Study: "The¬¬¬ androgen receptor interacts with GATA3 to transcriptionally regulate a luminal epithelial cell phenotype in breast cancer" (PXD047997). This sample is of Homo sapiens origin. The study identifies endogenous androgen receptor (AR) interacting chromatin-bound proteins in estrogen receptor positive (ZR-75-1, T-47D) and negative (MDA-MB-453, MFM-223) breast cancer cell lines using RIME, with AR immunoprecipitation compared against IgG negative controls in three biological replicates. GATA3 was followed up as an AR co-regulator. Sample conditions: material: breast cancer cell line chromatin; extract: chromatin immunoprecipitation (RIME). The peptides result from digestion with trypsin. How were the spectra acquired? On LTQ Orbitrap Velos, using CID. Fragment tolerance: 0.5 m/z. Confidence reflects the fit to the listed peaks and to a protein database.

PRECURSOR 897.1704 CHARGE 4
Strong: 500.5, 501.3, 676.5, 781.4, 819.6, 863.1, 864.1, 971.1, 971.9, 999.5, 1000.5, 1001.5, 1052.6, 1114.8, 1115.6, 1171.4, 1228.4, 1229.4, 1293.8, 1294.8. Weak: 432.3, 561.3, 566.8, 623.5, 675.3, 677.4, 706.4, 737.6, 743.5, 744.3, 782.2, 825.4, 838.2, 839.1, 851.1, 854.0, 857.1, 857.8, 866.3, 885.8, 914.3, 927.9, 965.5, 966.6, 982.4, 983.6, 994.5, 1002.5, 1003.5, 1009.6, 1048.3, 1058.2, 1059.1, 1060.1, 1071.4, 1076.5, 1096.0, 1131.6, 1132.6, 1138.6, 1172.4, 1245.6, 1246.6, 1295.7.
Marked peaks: [(432.3, "y3 +EQR"), (561.3, "y4 +E"), (675.3, "y5 +N"), (1000.5, "y8 +PN[Deamidated]L"), (1131.6, "y9 +M"), (1245.6, "y10 +N"), (1058.2, "b18^2"), (1114.8, "b19^2 +I"), (1171.4, "b20^2 +L"), (781.4, "b20^3"), (1293.8, "b22^2 +NM"), (863.1, "b22^3"), (971.1, "b25^3 +PN[Deamidated]L"), (1052.6, "b27^3 +NE"), (1228.4, "b21^2 or y10-17"), (1001.5, "y8+i"), (1132.6, "y9+i"), (1246.6, "y10+i")]
Suggested sequence: ADAQQN[Deamidated]KFNKDQQSAFYEILNMPN[Deamidated]LNEEQR
Certainty: doubtful
Alternatives: ADAQQNKFN[Deamidated]KDQQSAFYEILNMPN[Deamidated]LNEEQR, doubtful; ADAQQN[Deamidated]KFNKDQQSAFYEILNMPNLN[Deamidated]EEQR, doubtful; ADAQQNKFN[Deamidated]KDQQSAFYEILNMPNLN[Deamidated]EEQR, doubtful